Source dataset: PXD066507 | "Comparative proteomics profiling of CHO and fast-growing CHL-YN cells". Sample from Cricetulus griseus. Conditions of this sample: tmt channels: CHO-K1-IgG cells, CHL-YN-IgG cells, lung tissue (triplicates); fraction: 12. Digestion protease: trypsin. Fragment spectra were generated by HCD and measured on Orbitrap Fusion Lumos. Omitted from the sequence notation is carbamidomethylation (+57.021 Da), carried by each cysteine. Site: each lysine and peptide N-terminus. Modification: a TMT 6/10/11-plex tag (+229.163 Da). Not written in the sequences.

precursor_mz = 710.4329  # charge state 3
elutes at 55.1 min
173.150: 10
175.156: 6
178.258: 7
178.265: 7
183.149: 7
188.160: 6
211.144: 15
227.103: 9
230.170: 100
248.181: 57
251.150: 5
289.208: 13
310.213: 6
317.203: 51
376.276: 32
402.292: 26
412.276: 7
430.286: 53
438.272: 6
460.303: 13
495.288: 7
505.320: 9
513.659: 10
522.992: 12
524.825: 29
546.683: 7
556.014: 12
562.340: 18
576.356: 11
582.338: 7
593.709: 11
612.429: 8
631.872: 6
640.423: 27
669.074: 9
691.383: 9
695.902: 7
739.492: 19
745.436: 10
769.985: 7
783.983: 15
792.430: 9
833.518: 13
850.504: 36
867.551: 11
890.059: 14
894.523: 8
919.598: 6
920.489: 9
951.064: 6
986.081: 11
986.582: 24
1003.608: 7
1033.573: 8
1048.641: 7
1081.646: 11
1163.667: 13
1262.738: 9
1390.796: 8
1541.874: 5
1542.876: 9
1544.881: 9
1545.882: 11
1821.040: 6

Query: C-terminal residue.
Lysine (K).

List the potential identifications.
SLPLVQVDEKGEK - 0.99

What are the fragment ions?
mz,ion
183.149,internal LP-28
211.144,internal LP
230.170,whole tag
289.208,a1
310.213,internal PLV
317.203,b1
376.276,y1
402.292,a2
412.276,b2-18
430.286,b2
438.272,internal PLVQ
460.303,y4^2
505.320,y2
524.825,y5^2
562.340,y3
582.338,y6^2
612.429,a4
631.872,y7^2
640.423,b4
695.902,y8^2
739.492,b5
745.436,y9^2
850.504,y11^2
867.551,b6
919.598,y4
1048.641,y5
1081.646,b8
1163.667,y6
1262.738,y7
1390.796,y8